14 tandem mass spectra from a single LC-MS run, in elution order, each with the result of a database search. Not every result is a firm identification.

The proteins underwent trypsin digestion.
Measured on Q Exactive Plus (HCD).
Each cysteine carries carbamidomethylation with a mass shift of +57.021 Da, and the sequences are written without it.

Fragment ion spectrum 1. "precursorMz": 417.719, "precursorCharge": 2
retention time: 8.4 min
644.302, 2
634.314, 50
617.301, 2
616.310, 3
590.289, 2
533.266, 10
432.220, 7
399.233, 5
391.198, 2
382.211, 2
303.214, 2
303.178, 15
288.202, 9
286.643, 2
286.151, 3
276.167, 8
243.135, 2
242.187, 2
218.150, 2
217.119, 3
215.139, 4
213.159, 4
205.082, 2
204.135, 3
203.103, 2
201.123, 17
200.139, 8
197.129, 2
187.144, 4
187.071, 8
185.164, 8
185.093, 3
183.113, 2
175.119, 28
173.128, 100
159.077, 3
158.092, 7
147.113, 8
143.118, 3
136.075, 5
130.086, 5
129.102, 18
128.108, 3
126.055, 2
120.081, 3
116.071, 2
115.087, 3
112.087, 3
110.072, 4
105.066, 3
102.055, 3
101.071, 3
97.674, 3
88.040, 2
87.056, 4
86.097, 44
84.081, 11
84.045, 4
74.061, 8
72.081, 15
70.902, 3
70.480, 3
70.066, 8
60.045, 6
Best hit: SITTEQR
Conf.: 80%
Competing matches: other (20%)
Interpreted peaks: 60.05 is a1 | 74.06 is immonium T | 84.05 is immonium E-H2O | 86.10 is immonium L/I | 101.07 is immonium Q | 102.06 is immonium E | 112.09 is immonium R-NH3 | 158.09 is y1-NH3 | 173.13 is a2 | 175.12 is y1 | 183.11 is b2-H2O | 185.09 is internal TT-H2O | 187.14 is internal IT-CO | 197.13 is internal IT-H2O | 201.12 is b2 | 203.10 is internal TT | 215.14 is internal IT | 286.15 is y2-NH3 | 303.18 is y2 | 432.22 is y3 | 533.27 is y4 | 616.31 is y5-H2O | 634.31 is y5

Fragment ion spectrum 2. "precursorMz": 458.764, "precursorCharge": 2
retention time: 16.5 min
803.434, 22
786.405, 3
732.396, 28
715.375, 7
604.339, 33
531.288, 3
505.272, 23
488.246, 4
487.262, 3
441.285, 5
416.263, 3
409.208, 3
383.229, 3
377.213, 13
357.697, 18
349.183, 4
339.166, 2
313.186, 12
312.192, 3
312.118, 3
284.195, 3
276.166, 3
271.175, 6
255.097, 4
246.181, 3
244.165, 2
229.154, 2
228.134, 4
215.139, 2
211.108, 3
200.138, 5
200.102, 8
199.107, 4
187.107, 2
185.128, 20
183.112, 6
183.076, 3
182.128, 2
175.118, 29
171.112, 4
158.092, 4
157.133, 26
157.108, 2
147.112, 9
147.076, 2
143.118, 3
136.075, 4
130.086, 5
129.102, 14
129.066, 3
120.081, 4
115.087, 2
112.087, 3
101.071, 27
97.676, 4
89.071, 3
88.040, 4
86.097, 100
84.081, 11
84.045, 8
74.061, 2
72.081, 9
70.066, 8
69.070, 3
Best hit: IAQVQTTR
Conf.: 98%
Mods: none
Chemical formula: C38H69N13O13
Interpreted peaks: 72.08 is immonium V | 74.06 is immonium T | 84.05 is immonium Q-NH3 | 86.10 is immonium L/I | 101.07 is immonium Q | 112.09 is immonium R-NH3 | 157.11 is y1-H2O | 157.13 is a2 | 158.09 is y1-NH3 | 175.12 is y1 | 185.13 is b2 | 200.10 is internal AQ | 200.14 is internal QV-CO | 228.13 is internal QV | 276.17 is y2 | 313.19 is b3 | 357.70 is y6-H2O++ | 377.21 is y3 | 487.26 is y4-H2O | 488.25 is y4-NH3 | 505.27 is y4 | 604.34 is y5 | 715.38 is y6-NH3 | 732.40 is y6 | 786.41 is y7-NH3 | 803.43 is y7

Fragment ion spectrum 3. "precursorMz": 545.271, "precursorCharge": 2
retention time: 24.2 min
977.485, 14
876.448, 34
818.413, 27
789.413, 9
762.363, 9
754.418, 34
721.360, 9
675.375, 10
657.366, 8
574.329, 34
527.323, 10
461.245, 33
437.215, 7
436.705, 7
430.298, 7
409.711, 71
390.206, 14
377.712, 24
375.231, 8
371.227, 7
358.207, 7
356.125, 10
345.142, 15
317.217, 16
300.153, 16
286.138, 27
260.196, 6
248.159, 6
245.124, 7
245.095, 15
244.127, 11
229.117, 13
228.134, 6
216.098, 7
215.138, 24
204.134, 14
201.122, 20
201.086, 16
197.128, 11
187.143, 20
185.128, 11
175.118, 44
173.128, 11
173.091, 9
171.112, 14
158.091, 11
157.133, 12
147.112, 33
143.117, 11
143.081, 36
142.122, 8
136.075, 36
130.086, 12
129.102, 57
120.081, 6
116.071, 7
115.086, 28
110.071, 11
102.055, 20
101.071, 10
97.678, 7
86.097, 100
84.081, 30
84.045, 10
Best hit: AAEPM[Oxidation]IASQR
Conf.: 98%
Mods: oxidation on M5
Chemical formula: C44H76N14O16S
Interpreted peaks: 84.05 is immonium E-H2O | 86.10 is immonium L/I | 101.07 is immonium Q | 102.06 is immonium E | 115.09 is a2 | 143.08 is b2 | 158.09 is y1-NH3 | 175.12 is y1 | 244.13 is a3 | 377.71 is y7-CH4SO++ | 390.21 is y3 | 409.71 is y7++ | 461.25 is y4 | 574.33 is y5 | 657.37 is y6-CH4SO | 721.36 is y6 | 754.42 is y7-CH4SO | 818.41 is y7

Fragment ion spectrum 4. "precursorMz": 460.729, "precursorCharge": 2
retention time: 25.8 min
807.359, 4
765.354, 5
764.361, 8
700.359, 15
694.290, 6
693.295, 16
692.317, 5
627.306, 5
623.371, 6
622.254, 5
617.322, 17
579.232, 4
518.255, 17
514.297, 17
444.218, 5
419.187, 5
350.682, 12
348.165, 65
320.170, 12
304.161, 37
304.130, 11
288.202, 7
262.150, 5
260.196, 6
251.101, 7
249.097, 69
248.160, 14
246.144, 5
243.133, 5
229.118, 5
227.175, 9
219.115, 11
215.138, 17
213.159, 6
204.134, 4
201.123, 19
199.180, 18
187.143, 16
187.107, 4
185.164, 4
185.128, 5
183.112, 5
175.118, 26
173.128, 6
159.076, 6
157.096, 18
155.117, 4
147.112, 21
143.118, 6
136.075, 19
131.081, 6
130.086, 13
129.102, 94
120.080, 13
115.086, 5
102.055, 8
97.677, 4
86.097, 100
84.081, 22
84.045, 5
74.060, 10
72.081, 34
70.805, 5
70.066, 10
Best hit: GVM[Oxidation]VVDER
Conf.: 90%
Mods: oxidation on M3
Chemical formula: C37H65N11O14S
Interpreted peaks: 72.08 is immonium V | 84.05 is immonium E-H2O | 102.06 is immonium E | 129.10 is a2 | 157.10 is b2 | 175.12 is y1 | 304.13 is b3 | 304.16 is y2 | 419.19 is y3 | 518.26 is y4 | 617.32 is y5 | 700.36 is y6-CH4SO | 764.36 is y6

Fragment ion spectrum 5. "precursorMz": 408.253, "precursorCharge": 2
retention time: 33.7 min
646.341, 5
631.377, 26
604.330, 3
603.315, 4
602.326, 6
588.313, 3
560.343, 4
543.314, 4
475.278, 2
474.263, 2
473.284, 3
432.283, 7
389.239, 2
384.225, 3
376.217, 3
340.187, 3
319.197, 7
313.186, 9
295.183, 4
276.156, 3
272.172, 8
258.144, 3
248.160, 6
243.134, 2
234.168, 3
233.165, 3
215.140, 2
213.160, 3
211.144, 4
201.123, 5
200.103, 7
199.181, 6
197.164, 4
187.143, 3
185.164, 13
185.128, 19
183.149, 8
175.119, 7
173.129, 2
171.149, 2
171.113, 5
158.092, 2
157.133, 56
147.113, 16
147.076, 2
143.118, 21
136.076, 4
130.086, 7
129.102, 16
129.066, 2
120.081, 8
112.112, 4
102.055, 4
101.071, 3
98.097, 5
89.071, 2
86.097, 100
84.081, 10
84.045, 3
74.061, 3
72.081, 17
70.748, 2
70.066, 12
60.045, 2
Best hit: ALAQLATK
Conf.: 90%
Mods: none
Chemical formula: C36H66N10O11
Interpreted peaks: 74.06 is immonium T | 84.05 is immonium Q-NH3 | 84.08 is immonium K-NH3 | 86.10 is immonium L/I | 101.07 is immonium Q | 129.10 is y1-H2O | 130.09 is y1-NH3 | 147.11 is y1 | 157.13 is a2 | 185.13 is b2 | 200.10 is internal AQ | 248.16 is y2 | 313.19 is internal LAQ | 319.20 is y3 | 384.23 is b4 | 432.28 is y4 | 543.31 is y5-NH3 | 560.34 is y5 | 631.38 is y6

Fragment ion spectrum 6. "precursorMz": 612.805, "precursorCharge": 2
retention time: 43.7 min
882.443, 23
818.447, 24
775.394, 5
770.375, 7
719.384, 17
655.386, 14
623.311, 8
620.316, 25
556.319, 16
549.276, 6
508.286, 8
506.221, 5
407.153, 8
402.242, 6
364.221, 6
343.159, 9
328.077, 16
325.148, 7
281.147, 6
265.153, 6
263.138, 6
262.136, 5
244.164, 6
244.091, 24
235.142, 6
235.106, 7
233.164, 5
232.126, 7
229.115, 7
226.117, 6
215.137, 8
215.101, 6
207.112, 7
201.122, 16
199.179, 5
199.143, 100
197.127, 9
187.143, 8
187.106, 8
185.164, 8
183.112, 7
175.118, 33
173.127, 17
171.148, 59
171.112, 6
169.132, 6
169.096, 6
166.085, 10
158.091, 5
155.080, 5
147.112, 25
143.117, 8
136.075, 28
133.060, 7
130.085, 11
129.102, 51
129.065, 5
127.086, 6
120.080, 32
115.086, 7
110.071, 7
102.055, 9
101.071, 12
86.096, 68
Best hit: VDQYVAM[Oxidation]GGIR
Conf.: 98%
Mods: oxidation on M7
Chemical formula: C52H85N15O17S
Interpreted peaks: 86.10 is immonium L/I | 101.07 is immonium Q | 136.08 is immonium Y | 158.09 is y1-NH3 | 175.12 is y1 | 187.11 is a2 | 215.10 is b2 | 325.15 is b3-H2O | 343.16 is b3 | 402.24 is y4 | 407.15 is internal DQY | 506.22 is b4 | 549.28 is y5 | 556.32 is y6-CH4SO | 620.32 is y6 | 655.39 is y7-CH4SO | 719.38 is y7 | 818.45 is y8-CH4SO | 882.44 is y8

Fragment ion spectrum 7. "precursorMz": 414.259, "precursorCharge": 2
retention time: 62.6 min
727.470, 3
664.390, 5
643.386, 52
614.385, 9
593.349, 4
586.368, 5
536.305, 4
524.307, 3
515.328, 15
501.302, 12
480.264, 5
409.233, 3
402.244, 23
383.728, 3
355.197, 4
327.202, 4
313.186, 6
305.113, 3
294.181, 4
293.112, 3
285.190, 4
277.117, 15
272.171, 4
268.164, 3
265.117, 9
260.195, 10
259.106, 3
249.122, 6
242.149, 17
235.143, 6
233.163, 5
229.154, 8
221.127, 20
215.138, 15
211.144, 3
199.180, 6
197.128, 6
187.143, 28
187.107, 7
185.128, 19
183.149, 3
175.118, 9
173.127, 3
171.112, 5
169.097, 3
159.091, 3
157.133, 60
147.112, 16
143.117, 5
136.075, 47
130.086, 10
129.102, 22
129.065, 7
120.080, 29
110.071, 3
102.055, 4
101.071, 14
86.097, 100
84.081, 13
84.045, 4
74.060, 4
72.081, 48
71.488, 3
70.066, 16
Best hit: ALGALGIGR
Conf.: 70%
Competing matches: other (30%)
Interpreted peaks: 86.10 is immonium L/I | 157.13 is a2 | 175.12 is y1 | 185.13 is b2 | 242.15 is b3 | 285.19 is a4 | 313.19 is b4 | 402.24 is y4 | 515.33 is y5 | 586.37 is y6 | 643.39 is y7

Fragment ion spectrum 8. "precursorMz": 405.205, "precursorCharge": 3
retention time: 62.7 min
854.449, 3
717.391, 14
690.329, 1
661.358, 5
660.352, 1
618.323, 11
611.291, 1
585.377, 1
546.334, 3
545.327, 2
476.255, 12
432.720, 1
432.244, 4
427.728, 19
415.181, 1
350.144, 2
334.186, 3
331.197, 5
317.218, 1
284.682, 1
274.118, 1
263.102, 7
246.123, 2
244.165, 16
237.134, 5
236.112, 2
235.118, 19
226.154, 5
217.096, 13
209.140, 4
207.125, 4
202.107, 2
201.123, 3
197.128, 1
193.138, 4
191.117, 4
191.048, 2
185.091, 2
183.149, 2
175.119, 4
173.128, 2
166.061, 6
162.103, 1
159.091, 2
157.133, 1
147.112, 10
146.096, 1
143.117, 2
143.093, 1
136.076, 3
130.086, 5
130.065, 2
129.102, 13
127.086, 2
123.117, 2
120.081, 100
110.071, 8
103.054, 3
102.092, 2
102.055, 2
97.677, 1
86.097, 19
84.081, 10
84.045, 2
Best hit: FDPHVWTSPK
Conf.: 99%
Mods: none
Chemical formula: C58H80N14O15
Interpreted peaks: 84.08 is immonium K-NH3 | 110.07 is immonium H | 120.08 is immonium F | 129.10 is y1-H2O | 130.09 is y1-NH3 | 147.11 is y1 | 159.09 is immonium W | 185.09 is internal SP | 207.13 is internal PH-CO | 209.14 is internal HV-CO | 226.15 is y2-H2O | 235.12 is internal PH | 237.13 is internal HV | 244.17 is y2 | 263.10 is b2 | 331.20 is y3 | 334.19 is internal PHV | 350.14 is internal DPH | 427.73 is y7++ | 432.24 is y4 | 476.26 is y8++ | 618.32 is y5 | 717.39 is y6 | 854.45 is y7

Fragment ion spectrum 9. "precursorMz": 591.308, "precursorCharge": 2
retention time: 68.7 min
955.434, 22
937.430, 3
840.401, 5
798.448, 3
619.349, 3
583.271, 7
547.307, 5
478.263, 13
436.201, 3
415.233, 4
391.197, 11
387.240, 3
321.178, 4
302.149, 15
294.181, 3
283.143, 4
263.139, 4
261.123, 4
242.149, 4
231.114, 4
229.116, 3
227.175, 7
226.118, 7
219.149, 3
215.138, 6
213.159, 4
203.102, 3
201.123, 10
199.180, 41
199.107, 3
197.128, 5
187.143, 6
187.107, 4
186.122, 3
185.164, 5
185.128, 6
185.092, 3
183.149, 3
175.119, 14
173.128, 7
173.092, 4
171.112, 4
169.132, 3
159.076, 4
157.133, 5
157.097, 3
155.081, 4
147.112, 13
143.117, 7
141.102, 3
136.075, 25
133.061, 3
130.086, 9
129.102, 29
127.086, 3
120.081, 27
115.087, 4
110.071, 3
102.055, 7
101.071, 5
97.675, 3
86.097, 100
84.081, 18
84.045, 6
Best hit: LIDGTVFDSSK
Conf.: 80%
Competing matches: other (20%)
Interpreted peaks: 84.08 is immonium K-NH3 | 86.10 is immonium L/I | 120.08 is immonium F | 129.10 is y1-H2O | 130.09 is y1-NH3 | 147.11 is y1 | 159.08 is internal GT | 173.13 is internal TV-CO | 199.18 is a2 | 201.12 is internal TV | 227.18 is b2 | 229.12 is internal ID | 321.18 is y3 | 436.20 is y4 | 583.27 is y5 | 840.40 is y8 | 937.43 is y9-H2O | 955.43 is y9

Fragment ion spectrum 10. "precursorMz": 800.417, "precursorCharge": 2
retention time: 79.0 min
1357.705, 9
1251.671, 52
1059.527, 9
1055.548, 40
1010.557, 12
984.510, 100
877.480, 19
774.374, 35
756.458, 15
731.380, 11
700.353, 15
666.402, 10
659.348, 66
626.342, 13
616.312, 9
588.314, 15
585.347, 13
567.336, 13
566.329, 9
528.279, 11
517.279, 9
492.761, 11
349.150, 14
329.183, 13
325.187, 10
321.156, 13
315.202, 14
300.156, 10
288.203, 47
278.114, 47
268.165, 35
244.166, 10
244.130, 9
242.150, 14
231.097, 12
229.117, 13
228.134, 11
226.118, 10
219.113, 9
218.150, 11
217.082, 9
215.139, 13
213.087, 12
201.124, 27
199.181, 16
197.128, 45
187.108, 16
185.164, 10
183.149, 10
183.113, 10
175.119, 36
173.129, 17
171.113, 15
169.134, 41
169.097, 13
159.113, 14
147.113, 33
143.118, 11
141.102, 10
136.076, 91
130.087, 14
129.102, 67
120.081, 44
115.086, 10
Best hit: GGYAPVAPIDAGQDLR
Conf.: 90%
Mods: none
Chemical formula: C70H110N20O23
Interpreted peaks: 136.08 is immonium Y | 141.10 is internal AP-CO | 143.12 is internal VA-CO | 169.10 is internal AP | 169.13 is internal PV-CO | 171.11 is internal VA | 175.12 is y1 | 197.13 is internal PV | 201.12 is internal ID-CO | 229.12 is internal ID | 268.17 is internal APV | 278.11 is b3 | 288.20 is y2 | 300.16 is internal IDA | 321.16 is a4 | 349.15 is b4 | 492.76 is y9++ | 528.28 is y10++ | 588.31 is y5 | 616.31 is b7 | 626.34 is y12++ | 659.35 is y6 | 774.37 is y7 | 984.51 is y9 | 1055.55 is y10 | 1251.67 is y12

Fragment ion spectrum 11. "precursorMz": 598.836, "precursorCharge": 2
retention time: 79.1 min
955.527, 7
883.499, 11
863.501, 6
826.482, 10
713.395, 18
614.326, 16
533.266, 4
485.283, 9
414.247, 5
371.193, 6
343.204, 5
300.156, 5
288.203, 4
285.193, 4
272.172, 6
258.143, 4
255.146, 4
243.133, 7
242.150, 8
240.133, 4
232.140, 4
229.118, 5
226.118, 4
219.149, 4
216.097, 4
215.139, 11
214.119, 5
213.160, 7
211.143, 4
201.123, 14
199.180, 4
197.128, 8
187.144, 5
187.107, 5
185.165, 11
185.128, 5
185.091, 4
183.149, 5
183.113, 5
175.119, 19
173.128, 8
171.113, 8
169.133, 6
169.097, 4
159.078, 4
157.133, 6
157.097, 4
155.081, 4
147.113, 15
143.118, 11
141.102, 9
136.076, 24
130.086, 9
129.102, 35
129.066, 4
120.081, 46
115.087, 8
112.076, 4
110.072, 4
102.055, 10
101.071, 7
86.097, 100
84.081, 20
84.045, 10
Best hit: AGIELVEAAAPR
Conf.: 99%
Mods: none
Chemical formula: C52H89N15O17
Interpreted peaks: 84.05 is immonium E-H2O | 86.10 is immonium L/I | 101.07 is a2 | 102.06 is immonium E | 129.07 is b2 | 175.12 is y1 | 214.12 is internal AAA | 240.13 is internal AAP | 242.15 is b3 | 255.15 is y2-NH3 | 272.17 is y2 | 300.16 is internal GIE | 371.19 is b4 | 414.25 is y4 | 485.28 is y5 | 614.33 is y6 | 713.40 is y7 | 826.48 is y8 | 955.53 is y9

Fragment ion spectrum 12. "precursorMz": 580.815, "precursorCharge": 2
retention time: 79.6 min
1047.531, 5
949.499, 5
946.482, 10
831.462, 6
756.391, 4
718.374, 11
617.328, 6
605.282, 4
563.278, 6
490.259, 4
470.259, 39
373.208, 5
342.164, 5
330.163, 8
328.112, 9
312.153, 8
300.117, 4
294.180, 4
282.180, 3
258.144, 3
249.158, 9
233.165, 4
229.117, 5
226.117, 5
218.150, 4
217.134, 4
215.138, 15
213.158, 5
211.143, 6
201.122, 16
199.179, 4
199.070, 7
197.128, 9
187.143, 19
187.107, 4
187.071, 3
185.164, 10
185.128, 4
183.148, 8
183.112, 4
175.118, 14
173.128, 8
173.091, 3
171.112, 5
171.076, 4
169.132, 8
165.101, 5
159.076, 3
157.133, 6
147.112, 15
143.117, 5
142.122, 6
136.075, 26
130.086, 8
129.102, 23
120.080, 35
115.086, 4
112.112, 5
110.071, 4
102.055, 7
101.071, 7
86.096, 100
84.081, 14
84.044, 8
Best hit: LTDLTFPPEK
Conf.: 99%
Mods: none
Chemical formula: C54H85N11O17
Interpreted peaks: 84.04 is immonium E-H2O | 84.08 is immonium K-NH3 | 86.10 is immonium L/I | 102.06 is immonium E | 120.08 is immonium F | 129.10 is y1-H2O | 130.09 is y1-NH3 | 147.11 is y1 | 187.14 is a2 | 197.13 is b2-H2O | 201.12 is internal DL-CO | 215.14 is b2 | 229.12 is internal DL | 258.14 is y2-H2O | 312.15 is b3-H2O | 330.16 is b3 | 373.21 is y3 | 470.26 is y4 | 617.33 is y5 | 718.37 is y6 | 831.46 is y7 | 946.48 is y8 | 1047.53 is y9

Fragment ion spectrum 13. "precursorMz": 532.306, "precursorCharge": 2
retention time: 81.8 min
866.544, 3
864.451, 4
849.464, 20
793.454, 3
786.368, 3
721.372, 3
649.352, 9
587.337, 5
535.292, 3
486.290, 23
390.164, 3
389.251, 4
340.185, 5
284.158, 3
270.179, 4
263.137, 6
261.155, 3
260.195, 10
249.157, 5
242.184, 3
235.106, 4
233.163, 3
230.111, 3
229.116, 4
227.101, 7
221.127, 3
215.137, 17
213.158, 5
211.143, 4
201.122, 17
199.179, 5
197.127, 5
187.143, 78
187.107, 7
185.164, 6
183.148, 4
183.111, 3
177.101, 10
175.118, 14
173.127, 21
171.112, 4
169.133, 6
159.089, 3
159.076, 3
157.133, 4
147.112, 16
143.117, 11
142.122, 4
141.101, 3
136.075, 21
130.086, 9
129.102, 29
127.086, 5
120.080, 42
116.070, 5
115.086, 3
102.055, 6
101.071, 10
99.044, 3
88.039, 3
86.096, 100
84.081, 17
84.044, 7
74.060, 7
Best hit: TISIYPEIK
Conf.: 80%
Competing matches: other (20%)
Interpreted peaks: 74.06 is a1 | 84.04 is immonium E-H2O | 84.08 is immonium K-NH3 | 86.10 is immonium L/I | 102.06 is immonium E | 129.10 is y1-H2O | 130.09 is y1-NH3 | 136.08 is immonium Y | 147.11 is y1 | 173.13 is internal IS-CO | 183.11 is internal IS-H2O | 187.14 is a2 | 197.13 is b2-H2O | 201.12 is internal IS | 215.14 is b2 | 227.10 is internal PE | 242.18 is y2-H2O | 260.20 is y2 | 284.16 is b3-H2O | 340.19 is internal PEI | 390.16 is internal YPE | 486.29 is y4 | 649.35 is y5 | 849.46 is y7

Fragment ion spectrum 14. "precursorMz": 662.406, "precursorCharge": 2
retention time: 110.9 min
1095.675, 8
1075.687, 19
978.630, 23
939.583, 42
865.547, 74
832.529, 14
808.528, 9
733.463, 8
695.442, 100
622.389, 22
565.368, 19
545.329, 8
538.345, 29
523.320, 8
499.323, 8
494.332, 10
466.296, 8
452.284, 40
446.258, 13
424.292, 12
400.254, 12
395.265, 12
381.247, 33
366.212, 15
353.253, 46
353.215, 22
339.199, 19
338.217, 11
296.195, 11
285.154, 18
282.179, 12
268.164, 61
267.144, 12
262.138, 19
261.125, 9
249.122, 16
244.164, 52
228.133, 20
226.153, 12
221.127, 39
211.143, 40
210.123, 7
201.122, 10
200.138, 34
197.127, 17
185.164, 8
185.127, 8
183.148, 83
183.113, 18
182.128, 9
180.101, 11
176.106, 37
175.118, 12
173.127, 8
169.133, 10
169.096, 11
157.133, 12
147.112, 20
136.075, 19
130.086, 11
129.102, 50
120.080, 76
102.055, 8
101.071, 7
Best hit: FTPLGLPVVGVPK
Conf.: 99%
Mods: none
Chemical formula: C65H106N14O15
Interpreted peaks: 120.08 is immonium F | 129.10 is y1-H2O | 130.09 is y1-NH3 | 147.11 is y1 | 221.13 is a2 | 226.15 is y2-H2O | 244.16 is y2 | 249.12 is b2 | 268.16 is internal PLG | 296.20 is internal PVV | 353.22 is internal PVVG | 381.25 is internal PLGL | 400.25 is y4 | 452.28 is internal PVVGV | 499.32 is y5 | 538.35 is y11++ | 695.44 is y7 | 808.53 is y8 | 865.55 is y9 | 978.63 is y10 | 1075.69 is y11